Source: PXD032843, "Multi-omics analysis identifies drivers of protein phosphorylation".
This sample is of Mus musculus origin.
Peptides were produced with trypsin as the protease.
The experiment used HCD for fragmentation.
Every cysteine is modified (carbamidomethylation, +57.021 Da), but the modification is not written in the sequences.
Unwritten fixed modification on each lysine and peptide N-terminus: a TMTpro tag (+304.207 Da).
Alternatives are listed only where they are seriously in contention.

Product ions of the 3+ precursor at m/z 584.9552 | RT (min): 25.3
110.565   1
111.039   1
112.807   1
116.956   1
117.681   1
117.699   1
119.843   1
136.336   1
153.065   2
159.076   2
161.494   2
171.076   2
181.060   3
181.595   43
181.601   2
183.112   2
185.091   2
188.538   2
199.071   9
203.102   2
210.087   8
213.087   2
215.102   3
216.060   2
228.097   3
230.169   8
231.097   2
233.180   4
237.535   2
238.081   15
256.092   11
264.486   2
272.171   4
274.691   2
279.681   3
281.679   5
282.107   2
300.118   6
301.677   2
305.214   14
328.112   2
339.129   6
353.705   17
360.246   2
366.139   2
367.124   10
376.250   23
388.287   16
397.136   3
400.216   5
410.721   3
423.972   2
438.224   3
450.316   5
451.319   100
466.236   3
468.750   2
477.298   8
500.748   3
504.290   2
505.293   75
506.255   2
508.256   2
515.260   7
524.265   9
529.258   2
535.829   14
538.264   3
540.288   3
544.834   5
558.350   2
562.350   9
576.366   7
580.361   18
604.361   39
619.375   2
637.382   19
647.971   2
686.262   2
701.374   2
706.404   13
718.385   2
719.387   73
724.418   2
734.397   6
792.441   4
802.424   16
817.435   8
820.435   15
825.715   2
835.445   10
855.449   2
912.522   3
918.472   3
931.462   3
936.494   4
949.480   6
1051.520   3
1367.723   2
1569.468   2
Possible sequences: {"AEVDTES[+79.9663]GEK": "99%"}
Elemental formula: C58[13C]14H120N13[15N]4O30P; Calculated mass: 1751.8476 Da; Bond coverage: 9 of 9; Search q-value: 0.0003; Precursor neutral mass: 1751.844 Da
Marked peaks: y1 = 451.32, y2 = 580.36, y3 = 637.38, b1 = 376.25, b2 = 505.29, b3 = 604.36, b4 = 719.39, b5 = 820.44, b6 = 949.48, y2-H2O = 562.35, y2-H2O²⁺ = 281.68, y3-H2O = 619.38, y4-H3PO4 = 706.40, y4-H3PO4²⁺ = 353.71, y5-H3PO4 = 835.45, y6-H3PO4 = 936.49, y6-H3PO4²⁺ = 468.75, y7-H3PO4 = 1051.52, b4-H2O = 701.37, b5-H2O = 802.42, b6-H2O = 931.46, a2 = 477.30, a3 = 576.37, a5 = 792.44, int TE-CO = 203.10, int TE-H2O = 213.09, int VD = 215.10, int TE = 231.10, tag ion = 305.21